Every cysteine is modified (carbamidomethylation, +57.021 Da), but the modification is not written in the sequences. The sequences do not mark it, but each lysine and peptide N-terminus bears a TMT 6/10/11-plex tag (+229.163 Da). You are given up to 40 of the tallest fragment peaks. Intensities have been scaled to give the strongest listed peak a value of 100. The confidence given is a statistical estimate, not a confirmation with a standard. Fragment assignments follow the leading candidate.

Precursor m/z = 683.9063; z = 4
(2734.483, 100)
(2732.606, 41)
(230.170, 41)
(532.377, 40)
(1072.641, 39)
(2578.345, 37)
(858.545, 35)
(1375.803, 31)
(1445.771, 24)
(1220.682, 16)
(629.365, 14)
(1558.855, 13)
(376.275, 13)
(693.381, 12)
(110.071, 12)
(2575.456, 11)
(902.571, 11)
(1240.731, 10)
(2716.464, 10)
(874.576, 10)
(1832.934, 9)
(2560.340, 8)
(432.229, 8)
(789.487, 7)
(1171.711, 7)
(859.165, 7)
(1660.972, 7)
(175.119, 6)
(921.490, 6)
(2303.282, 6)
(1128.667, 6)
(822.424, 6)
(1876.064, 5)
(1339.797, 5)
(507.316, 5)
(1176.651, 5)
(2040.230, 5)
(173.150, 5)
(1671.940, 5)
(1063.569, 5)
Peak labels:
  376.275 y1+
  507.316 y2+
  693.381 y4+
  822.424 y5+
  921.490 y6+
  1375.803 y8+
  1660.972 y11+
  858.545 b4+
  1072.641 b6+
  1171.711 b7+
  2040.230 b13+
  1240.731 b8-H2O+
  1339.797 b9-H2O+
  2732.606 prec+
  230.170 intact tag
Putative IDs:
  VKGDVDVSVPKVEGEMK 0.99
Elemental formula: C110[13C]16H214N24[15N]4O35S; Theoretical neutral mass: 2731.5965 Da; Explained intensity: 41%; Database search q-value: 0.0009; Protein match: Neuroblast differentiation-associated protein AHNAK (AHNAK, Q09666); Location: 1209-1225; Measured neutral mass: 2731.596 Da; Order not fixed by the main ion series: V1-D4, V5-D6, S8-V9, P10-K11, G14-E15

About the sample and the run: The biological source of the sample is Homo sapiens. Recorded for this sample: material: esophageal biopsy; multiplexed: Barrett's esophagus, paired adjacent normal and non-Barrett's control biopsies. The digestion used trypsin. Spectra from Q Exactive HF-X. The peak lists were processed by MaxQuant, which moves fragments of known charge to their 1+ m/z.